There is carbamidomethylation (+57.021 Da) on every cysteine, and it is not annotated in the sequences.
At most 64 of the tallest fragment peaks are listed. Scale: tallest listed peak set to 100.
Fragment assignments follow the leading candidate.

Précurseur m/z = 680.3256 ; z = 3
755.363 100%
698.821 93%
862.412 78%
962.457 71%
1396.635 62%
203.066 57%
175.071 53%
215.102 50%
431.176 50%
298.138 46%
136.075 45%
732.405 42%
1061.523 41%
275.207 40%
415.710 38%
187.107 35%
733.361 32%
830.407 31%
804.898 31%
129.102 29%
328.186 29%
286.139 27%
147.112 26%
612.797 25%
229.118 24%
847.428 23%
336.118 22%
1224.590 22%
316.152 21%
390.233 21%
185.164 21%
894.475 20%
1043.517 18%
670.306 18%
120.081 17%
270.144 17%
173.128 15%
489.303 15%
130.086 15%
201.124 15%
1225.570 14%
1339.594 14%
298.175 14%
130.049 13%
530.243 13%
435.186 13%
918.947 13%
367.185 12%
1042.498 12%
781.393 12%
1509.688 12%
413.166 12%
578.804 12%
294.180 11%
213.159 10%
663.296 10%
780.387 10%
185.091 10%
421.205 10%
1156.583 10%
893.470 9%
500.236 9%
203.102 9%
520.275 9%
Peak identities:
147.112 → y(1)
275.207 → y(2)
390.233 → y(3)
489.303 → y(4)
732.405 → y(6)
847.428 → y(7)
962.457 → y(8)
1061.523 → y(9)
1224.590 → y(10)
612.797 → y(10)++
670.306 → y(11)++
1396.635 → y(12)
698.821 → y(12)++
755.363 → y(13)++
804.898 → y(14)++
862.412 → y(15)++
918.947 → y(16)++
203.066 → b(2)
316.152 → b(3)
431.176 → b(4)
530.243 → b(5)
129.102 → y(1)-H2O
130.086 → y(1)-NH3
187.107 → y(3)-NH3++
830.407 → y(7)-NH3
1043.517 → y(9)-H2O
298.138 → b(3)-H2O
413.166 → b(4)-H2O
175.071 → a(2)
173.128 → internal-SI-CO
185.164 → internal-VI-CO
201.124 → internal-SI
213.159 → internal-VI
215.102 → internal-DV
229.118 → internal-ID
286.139 → internal-IGD
328.186 → internal-IDV
336.118 → internal-GDY
435.186 → internal-GDYV
136.075 → Y immonium
Peptide call: DSIDVIGDYVDDGWVDKK (confidence 99%)
Mods: none; Elemental formula: C90H135N21O33; Theoretical neutral mass: 2037.9531 Da; Precursor error: +0.9 ppm; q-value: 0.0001; Precursor neutral mass: 2037.955 Da; Residues whose order the peaks leave open: D1-S2, G13-W14

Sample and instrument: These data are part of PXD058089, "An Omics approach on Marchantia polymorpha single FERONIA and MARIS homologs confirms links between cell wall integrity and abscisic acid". The sample derives from Marchantia polymorpha. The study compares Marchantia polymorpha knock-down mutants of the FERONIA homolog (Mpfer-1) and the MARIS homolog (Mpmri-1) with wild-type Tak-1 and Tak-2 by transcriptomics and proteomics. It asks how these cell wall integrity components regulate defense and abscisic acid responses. Sample details: run type: fraction series; material: thallus with rhizoids; pooled conditions: Tak-1, Tak-2, Mpfer-1, Mpmri-1; extract: strong cation exchange fractionation; fraction: SCX fraction 6. Proteins were cut into peptides with trypsin. Fragment spectra were generated by HCD and measured on Q Exactive Plus.